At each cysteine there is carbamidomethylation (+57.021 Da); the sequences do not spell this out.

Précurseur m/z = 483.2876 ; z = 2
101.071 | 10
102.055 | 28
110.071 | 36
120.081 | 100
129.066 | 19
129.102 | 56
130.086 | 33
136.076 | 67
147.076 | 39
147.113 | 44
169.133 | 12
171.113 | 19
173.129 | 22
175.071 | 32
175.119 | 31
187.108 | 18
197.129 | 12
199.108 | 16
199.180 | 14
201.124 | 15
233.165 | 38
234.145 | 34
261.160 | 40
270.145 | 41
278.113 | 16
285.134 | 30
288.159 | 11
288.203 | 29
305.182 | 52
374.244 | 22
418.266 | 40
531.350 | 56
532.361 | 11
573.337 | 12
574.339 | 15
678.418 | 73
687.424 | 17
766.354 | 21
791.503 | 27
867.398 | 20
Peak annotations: 120.081 -> imm. F | 678.418 -> y6+ | 129.102 -> y1-H2O+ | 531.350 -> y5+ | 305.182 -> y3+ | 147.113 -> y1+ | 270.145 -> b3-H2O+ | 261.160 -> int LF | 418.266 -> y4+ | 147.076 -> a2+ | 233.165 -> int LF-CO | 234.145 -> y2+ | 130.086 -> y1-NH3+ | 175.071 -> b2+ | 791.503 -> y7+ | 374.244 -> int LFI | 201.124 -> y4-NH3++ | 288.159 -> b3+
Candidate: SSLFIIASK, confident
Modifications: none; Theoretical neutral mass: 964.5593 Da; Intensity explained: 61%; Taxon: Homo sapiens; Precursor neutral mass: 964.561 Da

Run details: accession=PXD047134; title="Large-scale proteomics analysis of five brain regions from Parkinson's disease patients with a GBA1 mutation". The origin of the sample is Homo sapiens. Experimental condition: material: brain tissue; clinical group: idiopathic Parkinson's disease. Protein cleavage by trypsin. The instrument was Q Exactive HF, and the fragmentation method was HCD.